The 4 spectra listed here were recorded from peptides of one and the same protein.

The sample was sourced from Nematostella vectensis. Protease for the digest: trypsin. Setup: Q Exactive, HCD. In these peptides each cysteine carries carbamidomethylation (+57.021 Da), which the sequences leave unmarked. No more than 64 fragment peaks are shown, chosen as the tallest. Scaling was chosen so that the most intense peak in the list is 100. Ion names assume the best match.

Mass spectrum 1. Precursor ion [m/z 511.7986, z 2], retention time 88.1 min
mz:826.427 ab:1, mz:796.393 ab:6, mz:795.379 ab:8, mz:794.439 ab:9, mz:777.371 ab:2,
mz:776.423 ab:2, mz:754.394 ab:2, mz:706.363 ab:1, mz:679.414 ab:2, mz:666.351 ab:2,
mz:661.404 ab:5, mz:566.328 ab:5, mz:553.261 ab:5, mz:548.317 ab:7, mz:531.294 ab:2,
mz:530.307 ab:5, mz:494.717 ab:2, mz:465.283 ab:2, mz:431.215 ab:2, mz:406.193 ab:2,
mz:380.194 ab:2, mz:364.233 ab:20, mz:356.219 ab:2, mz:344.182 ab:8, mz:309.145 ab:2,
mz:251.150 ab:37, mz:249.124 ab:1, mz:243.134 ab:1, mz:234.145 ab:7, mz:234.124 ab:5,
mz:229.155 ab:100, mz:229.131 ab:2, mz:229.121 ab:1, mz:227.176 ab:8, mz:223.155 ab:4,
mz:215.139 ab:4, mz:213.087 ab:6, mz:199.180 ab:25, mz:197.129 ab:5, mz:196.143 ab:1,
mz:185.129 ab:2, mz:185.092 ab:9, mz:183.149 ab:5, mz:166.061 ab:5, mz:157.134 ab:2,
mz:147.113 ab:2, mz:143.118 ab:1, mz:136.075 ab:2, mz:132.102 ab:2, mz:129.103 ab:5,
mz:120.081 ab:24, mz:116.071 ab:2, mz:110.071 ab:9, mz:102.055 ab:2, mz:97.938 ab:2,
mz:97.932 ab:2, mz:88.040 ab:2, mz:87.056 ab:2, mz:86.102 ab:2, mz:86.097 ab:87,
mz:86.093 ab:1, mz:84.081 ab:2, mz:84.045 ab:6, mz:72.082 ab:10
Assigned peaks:
* 229.16 = y2
* 86.10 = immonium L/I
* 251.15 = b2
* 364.23 = b3
* 794.44 = b7
* 185.09 = int(DP-28)
* 110.07 = immonium H
* 344.18 = y3
* 548.32 = b5-18
* 213.09 = int(DP)
* 566.33 = b5
* 197.13 = int(LT-18)
* 661.40 = b6-18
* 223.16 = a2
* 215.14 = int(LT)
* 465.28 = b4
* 776.42 = b7-18
* 679.41 = b6
* 132.10 = y1
* 88.04 = immonium D
* 431.22 = int(TTID)
* 229.12 = int(ID)
Candidates:
1. LHLTTIDPI, 0.99

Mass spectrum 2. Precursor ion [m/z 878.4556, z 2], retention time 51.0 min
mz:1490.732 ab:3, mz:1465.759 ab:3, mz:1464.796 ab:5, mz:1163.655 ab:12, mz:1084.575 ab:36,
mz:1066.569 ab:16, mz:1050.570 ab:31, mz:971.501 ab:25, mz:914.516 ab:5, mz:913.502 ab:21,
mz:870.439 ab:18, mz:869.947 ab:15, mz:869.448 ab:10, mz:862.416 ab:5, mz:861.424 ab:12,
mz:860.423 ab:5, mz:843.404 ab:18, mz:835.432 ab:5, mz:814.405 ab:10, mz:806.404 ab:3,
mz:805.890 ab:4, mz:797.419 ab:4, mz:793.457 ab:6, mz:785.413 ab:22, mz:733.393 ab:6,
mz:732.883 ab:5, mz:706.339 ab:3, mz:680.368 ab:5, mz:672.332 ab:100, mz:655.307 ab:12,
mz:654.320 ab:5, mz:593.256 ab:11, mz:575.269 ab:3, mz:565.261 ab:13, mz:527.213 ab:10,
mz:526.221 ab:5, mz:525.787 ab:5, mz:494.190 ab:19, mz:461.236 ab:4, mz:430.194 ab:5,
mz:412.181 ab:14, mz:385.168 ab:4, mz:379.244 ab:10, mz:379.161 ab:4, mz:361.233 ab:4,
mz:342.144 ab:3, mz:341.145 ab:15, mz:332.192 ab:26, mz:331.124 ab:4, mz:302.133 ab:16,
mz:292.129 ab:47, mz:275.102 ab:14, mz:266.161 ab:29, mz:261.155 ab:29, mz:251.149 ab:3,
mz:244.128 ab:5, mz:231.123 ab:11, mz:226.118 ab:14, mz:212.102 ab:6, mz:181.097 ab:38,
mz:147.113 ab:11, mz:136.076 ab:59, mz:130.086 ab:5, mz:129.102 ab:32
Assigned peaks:
* 672.33 = y6
* 136.08 = immonium Y
* 292.13 = b2
* 1084.58 = b9
* 129.10 = y1-18
* 1050.57 = y9
* 261.16 = y2
* 266.16 = int(HK)
* 332.19 = y3
* 971.50 = b8
* 785.41 = y7
* 913.50 = y8
* 494.19 = b4
* 843.40 = b7
* 1066.57 = b9-18
* 302.13 = int(SDV)
* 341.15 = int(PNE)
* 869.95 = prec-17^2
* 412.18 = int(PNEA)
* 275.10 = b2-17
* 565.26 = a5
* 1163.66 = y10
* 655.31 = y6-17
* 147.11 = y1
* 593.26 = b5
* 379.24 = int(IHK)
* 869.45 = prec-18^2
* 212.10 = int(PN)
* 1464.80 = y13
* 430.19 = int(QSDV)
* 654.32 = y6-18
* 680.37 = y12-18^2
* 525.79 = y9^2
* 244.13 = y2-17
* 130.09 = y1-17
* 331.12 = int(QSD)
* 461.24 = y4
* 379.16 = b3
* 251.15 = int(IH)
* 706.34 = b6
Candidates:
1. YQSDVIHKIPNEANK, 0.99

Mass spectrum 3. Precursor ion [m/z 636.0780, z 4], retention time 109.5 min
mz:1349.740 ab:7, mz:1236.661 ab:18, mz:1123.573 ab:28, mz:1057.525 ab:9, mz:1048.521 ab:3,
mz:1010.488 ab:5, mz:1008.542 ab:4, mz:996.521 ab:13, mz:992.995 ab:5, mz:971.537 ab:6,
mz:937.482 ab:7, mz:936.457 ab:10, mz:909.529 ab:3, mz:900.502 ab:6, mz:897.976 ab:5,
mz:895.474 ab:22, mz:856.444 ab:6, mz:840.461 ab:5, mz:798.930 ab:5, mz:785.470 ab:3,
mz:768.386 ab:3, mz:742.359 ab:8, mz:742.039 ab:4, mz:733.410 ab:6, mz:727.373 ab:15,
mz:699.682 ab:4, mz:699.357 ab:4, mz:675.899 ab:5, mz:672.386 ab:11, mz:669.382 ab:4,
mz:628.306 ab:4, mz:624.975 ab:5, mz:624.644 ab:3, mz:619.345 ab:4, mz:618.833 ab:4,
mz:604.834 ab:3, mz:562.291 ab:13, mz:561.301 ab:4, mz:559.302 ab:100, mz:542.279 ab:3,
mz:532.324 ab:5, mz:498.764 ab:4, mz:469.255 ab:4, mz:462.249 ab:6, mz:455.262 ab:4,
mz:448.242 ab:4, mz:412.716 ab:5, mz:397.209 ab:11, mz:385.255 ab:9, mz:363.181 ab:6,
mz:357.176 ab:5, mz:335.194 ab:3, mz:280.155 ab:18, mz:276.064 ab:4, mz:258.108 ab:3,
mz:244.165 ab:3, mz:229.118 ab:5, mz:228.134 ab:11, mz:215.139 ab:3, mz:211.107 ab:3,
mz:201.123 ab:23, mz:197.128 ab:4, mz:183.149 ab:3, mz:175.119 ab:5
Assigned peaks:
* 201.12 = b2
* 895.47 = y7
* 996.52 = y8
* 936.46 = y15^2
* 385.26 = y3
* 1057.53 = y17^2
* 856.44 = y14^2
* 733.41 = y12^2
* 175.12 = y1
* 532.32 = y4
* 624.98 = y15^3+i
* 357.18 = int(VQE)
* 993.00 = y16^2
* 798.93 = y13^2
* 675.90 = y11^2
* 448.24 = y7^2
* 498.76 = y8^2
* 619.35 = y10^2
* 669.38 = y5
* 335.19 = y5^2
* 1048.52 = y17-18^2
* 624.64 = y15^3
Candidates:
1. TVVQELCDMDLLKTPEHFPIR, 0.99

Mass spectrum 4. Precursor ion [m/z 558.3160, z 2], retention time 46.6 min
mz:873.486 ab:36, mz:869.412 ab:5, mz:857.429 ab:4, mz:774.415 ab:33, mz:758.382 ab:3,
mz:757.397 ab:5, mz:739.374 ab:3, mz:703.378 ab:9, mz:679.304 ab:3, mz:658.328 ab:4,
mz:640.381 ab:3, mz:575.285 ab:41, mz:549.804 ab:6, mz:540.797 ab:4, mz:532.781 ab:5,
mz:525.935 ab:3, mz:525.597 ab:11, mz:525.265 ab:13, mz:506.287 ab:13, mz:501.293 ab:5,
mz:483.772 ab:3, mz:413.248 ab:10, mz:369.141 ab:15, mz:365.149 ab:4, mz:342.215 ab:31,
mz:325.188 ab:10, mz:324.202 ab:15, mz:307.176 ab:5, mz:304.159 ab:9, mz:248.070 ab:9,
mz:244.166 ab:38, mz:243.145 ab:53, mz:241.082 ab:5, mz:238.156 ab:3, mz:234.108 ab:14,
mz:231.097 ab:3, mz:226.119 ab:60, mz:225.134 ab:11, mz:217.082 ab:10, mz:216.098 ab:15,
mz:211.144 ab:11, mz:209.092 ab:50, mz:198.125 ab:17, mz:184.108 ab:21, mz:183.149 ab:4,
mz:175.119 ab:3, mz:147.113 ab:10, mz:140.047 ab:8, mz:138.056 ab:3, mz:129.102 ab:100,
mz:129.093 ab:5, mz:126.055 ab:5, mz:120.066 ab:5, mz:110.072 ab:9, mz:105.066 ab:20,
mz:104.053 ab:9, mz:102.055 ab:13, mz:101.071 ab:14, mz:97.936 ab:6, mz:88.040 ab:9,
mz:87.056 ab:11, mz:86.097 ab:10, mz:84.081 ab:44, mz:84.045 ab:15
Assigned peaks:
* 226.12 = b2-17
* 243.15 = b2
* 84.08 = immonium K-17
* 575.29 = y5
* 873.49 = y8
* 774.42 = y7
* 342.22 = b3
* 216.10 = y2-18
* 324.20 = b3-18
* 234.11 = y2
* 102.06 = y1-18
* 211.14 = int(PL)
* 225.13 = b2-18
* 87.06 = a1
* 86.10 = immonium L/I
* 325.19 = b3-17
* 217.08 = y2-17
* 413.25 = b4
* 104.05 = immonium M
* 703.38 = y6
* 549.80 = prec-17^2
* 501.29 = y9^2
* 757.40 = y7-17
* 120.07 = y1
* 183.15 = int(PL-28)
* 365.15 = y3
Candidates:
1. NKVAKPLMNT, 0.99

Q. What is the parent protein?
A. Vitellogenin (NEMVEDRAFT_v1g205229, A7S177).

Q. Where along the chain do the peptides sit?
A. YQSDVIHKIPNEANK (26-40), NKVAKPLMNT (344-353), TVVQELCDMDLLKTPEHFPIR (493-513), LHLTTIDPI (1059-1067).

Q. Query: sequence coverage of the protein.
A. They account for 55 of the protein's 1488 residues (4%).